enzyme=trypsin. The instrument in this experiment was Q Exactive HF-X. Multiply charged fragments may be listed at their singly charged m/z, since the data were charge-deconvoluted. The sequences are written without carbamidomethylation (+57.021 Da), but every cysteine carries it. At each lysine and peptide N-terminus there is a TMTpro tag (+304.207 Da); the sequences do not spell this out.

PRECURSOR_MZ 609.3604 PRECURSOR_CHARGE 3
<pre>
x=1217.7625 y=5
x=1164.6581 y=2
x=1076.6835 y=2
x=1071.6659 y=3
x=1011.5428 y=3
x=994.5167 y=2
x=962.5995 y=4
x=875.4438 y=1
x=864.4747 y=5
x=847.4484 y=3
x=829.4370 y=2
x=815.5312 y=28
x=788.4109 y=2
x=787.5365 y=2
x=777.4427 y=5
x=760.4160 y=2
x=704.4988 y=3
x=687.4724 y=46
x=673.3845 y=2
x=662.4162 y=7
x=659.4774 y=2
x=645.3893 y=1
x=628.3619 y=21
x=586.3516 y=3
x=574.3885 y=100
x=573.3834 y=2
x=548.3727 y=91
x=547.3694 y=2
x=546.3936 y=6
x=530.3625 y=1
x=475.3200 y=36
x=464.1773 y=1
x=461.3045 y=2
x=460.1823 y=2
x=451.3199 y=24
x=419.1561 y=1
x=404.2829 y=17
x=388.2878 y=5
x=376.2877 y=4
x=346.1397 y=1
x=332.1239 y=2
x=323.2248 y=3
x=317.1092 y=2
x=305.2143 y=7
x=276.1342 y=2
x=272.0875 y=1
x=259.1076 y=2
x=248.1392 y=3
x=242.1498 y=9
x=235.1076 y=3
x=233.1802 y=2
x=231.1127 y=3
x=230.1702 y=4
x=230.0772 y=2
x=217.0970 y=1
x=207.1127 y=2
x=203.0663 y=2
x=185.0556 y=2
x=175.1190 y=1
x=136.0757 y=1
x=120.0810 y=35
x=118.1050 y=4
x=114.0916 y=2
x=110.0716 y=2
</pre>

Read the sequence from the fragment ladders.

The precursor sits at m/z 609.3604 with charge 3+, so the neutral mass is 1825.059 Da.

y series (read from the C-terminus; start 19.018, water plus a proton):
y1 451.3199: +432.3021 = K(+304.21)
y2 548.3727: +97.0528 = P
y3 662.4162: +114.0435 = N
y4 777.4427: +115.0265 = D
y5 864.4747: +87.0320 = S
y6 1011.5428: +147.0681 = F
From: last y ion; to: whole peptide (MH+); difference: 814.52 = an unassigned stretch

b ladder as read from the N-terminus, with a proton (1.007) as the base:
b1 404.2829: +403.2756 = V with the terminal +304.21
b2 475.3200: +71.0371 = A
b3 574.3885: +99.0685 = V
b4 687.4724: +113.0839 = L/I
b5 815.5312: +128.0588 = Q
b6 962.5995: +147.0683 = F
b8 1164.6581: +202.0586 = a gap that fits A + M, or D + S (order open)
Step from the last b ion to MH+ less water: 643.40 = an unassigned stretch

Matched to VAVIQFSDNPK, 1825.059 Da calc. The steps do not tell L from I, so the letters chosen there are not shown by the ladders.

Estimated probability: 99%
Labelled peaks: 451.3199 = y1 | 548.3727 = y2 | 662.4162 = y3 | 777.4427 = y4 | 864.4747 = y5 | 1011.5428 = y6 | 404.2829 = b1 | 475.3200 = b2 | 574.3885 = b3 | 687.4724 = b4 | 815.5312 = b5 | 962.5995 = b6 | 1164.6581 = b8 | 530.3625 = y2-H2O | 645.3893 = y3-NH3 | 760.4160 = y4-NH3 | 847.4484 = y5-NH3 | 994.5167 = y6-NH3 | 376.2877 = a1 | 546.3936 = a3 | 659.4774 = a4 | 787.5365 = a5 | 185.0556 = internal SD-H2O | 203.0663 = internal SD | 207.1127 = internal FS-CO | 217.0970 = internal FS-H2O | 230.0772 = internal DN | 235.1076 = internal FS | 242.1498 = internal IQ | 248.1392 = internal QF-CO | 276.1342 = internal QF | 317.1092 = internal SDN | 464.1773 = internal FSDN | 120.0810 = imm(F) | 305.2143 = whole tag